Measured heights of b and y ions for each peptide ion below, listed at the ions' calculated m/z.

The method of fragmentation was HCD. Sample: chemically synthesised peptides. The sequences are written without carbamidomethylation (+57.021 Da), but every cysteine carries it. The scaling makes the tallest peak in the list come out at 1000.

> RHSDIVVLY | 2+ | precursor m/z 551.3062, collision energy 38
• [182.081,460] [y1]
• [248.617,80] [b4++]
• [295.165,200] [y2]
• [305.159,150] [b5++]
• [354.693,90] [b6++]
• [496.226,480] [b4]
• [609.310,680] [b5]
• [708.379,1000] [b6]
• [807.447,640] [b7]
• [808.445,210] [y7]
• [920.531,60] [b8]

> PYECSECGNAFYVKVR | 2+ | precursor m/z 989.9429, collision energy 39
• [175.119,630] [y1]
• [261.123,1000] [b2]
• [274.187,300] [y2]
• [390.166,580] [b3]
• [402.282,660] [y3]
• [501.351,300] [y4]
• [664.414,350] [y5]
• [811.482,320] [y6]
• [882.520,380] [y7]
• [996.562,280] [y8]
• [1053.584,820] [y9]
• [1213.615,940] [y10]
• [1429.689,490] [y12]
• [1589.720,480] [y13]